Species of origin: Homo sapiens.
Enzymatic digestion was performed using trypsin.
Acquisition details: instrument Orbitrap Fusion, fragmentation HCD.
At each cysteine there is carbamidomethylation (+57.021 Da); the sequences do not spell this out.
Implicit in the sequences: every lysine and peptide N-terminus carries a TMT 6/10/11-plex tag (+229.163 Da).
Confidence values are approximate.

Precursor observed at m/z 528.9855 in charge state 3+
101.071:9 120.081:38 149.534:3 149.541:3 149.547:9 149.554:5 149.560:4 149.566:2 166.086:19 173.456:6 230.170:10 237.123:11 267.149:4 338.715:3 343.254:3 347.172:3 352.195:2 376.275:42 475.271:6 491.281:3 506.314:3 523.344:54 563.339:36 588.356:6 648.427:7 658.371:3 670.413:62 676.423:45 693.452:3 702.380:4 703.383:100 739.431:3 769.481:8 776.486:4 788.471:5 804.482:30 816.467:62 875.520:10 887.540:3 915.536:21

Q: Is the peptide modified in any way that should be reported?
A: No, none.

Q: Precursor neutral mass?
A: 1583.935 Da, obtained as 3 × (m/z − 1.00728).

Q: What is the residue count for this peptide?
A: 10 amino acid residues.

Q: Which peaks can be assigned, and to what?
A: y1+ = 376.28, y2+ = 523.34, y3+ = 670.41, y4+ = 769.48, b3+ = 475.27, b4+ = 588.36, b5+ = 703.38, b6+ = 816.47, b7+ = 915.54, y2-NH3+ = 506.31, a6+ = 788.47, a7+ = 887.54, imm. F = 120.08, cleaved tag = 230.17

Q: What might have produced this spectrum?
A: {"GTSLDLVFFK": "99%"}

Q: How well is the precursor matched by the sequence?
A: Theory gives m/z 528.9849; the error is then +1.1 ppm.

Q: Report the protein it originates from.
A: Dynein axonemal heavy chain 8 (DNAH8, Q96JB1), residues 2787 to 2796.

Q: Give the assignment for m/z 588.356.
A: The ion observed at m/z 588.356 is b4+. It represents the first 4 residues (GTSL), charge 1+.

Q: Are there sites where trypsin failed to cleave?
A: Zero.